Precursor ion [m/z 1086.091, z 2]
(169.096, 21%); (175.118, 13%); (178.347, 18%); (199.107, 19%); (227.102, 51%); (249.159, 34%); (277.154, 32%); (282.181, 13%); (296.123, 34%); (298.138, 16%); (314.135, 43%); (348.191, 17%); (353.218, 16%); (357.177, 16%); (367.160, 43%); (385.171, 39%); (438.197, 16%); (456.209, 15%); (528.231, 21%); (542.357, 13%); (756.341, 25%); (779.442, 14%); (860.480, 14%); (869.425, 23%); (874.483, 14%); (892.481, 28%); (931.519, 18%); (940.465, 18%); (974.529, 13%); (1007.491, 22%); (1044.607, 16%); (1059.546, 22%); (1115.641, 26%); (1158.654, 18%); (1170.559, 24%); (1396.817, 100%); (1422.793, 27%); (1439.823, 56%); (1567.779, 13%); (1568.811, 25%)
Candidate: LYAPESAPALALNAQIEKTK(carb)
ID confidence: 0.25
Other possibilities: LYAPESAPALALNAQIEK(carb)TK 0.05
Measured neutral mass: 2170.167 Da
Identified fragments under the best match:
(169.096, 21%) ?; (175.118, 13%) ?; (178.347, 18%) ?; (199.107, 19%) ?; (227.102, 51%) ?; (249.159, 34%) a2; (277.154, 32%) b2; (282.181, 13%) PAL internal; (296.123, 34%) PES-H2O internal; (298.138, 16%) APE internal; (314.135, 43%) PES internal; (348.191, 17%) b3; (353.218, 16%) APAL internal; (357.177, 16%) ?; (367.160, 43%) ?; (385.171, 39%) APES internal; (438.197, 16%) ?; (456.209, 15%) ?; (528.231, 21%) ?; (542.357, 13%) ?; (756.341, 25%) ?; (779.442, 14%) ?; (860.480, 14%) y7; (869.425, 23%) ?; (874.483, 14%) ?; (892.481, 28%) ?; (931.519, 18%) ?; (940.465, 18%) ?; (974.529, 13%) y8; (1007.491, 22%) ?; (1044.607, 16%) ?; (1059.546, 22%) ?; (1115.641, 26%) ?; (1158.654, 18%) y10; (1170.559, 24%) ?; (1396.817, 100%) ?; (1422.793, 27%) y13-NH3; (1439.823, 56%) y13; (1567.779, 13%) ?; (1568.811, 25%) ?

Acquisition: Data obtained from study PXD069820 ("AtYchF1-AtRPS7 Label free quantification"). The origin of the sample is Arabidopsis thaliana. Recorded for this sample: material: whole seedlings; time: 11 days old. The peptides result from digestion with trypsin. Measured on Orbitrap Fusion Lumos (HCD).